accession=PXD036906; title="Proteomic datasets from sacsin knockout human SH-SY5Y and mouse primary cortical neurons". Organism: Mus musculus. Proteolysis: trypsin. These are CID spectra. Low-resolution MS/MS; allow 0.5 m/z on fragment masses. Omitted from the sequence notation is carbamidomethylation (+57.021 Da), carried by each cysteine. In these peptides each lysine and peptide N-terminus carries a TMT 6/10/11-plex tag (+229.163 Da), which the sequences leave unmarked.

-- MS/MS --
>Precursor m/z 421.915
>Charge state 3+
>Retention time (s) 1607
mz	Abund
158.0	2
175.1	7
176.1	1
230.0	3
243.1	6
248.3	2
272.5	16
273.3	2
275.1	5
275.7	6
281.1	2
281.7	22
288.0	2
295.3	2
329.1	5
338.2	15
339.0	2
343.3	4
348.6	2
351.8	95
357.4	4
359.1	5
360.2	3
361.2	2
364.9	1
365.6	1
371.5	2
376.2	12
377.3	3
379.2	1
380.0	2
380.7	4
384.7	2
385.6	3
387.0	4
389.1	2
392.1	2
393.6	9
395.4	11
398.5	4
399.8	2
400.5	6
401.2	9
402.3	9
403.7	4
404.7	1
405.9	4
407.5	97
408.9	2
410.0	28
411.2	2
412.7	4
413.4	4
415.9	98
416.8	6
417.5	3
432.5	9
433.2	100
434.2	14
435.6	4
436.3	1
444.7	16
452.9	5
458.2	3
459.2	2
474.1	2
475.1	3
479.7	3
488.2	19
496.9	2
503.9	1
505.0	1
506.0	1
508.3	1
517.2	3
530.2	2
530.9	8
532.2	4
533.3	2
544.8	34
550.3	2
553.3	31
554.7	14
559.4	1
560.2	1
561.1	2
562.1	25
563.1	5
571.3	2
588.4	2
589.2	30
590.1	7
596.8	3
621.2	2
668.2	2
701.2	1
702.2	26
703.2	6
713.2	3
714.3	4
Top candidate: GSTNLEGK (90%)
Calculated monoisotopic mass: 1262.7236 Da
Bond coverage: 5 of 7
Organism: Mus musculus
Assignments:
376.2 → y1
433.2 → y2
562.1 → y3
281.7 → y3^2
338.2 → y4^2
395.4 → y5^2
475.1 → b3
589.2 → b4
702.2 → b5
351.8 → b5^2
444.7 → b7^2
359.1 → y1-NH3
377.3 → y1+i
434.2 → y2+i
563.1 → y3+i
590.1 → b4+i
703.2 → b5+i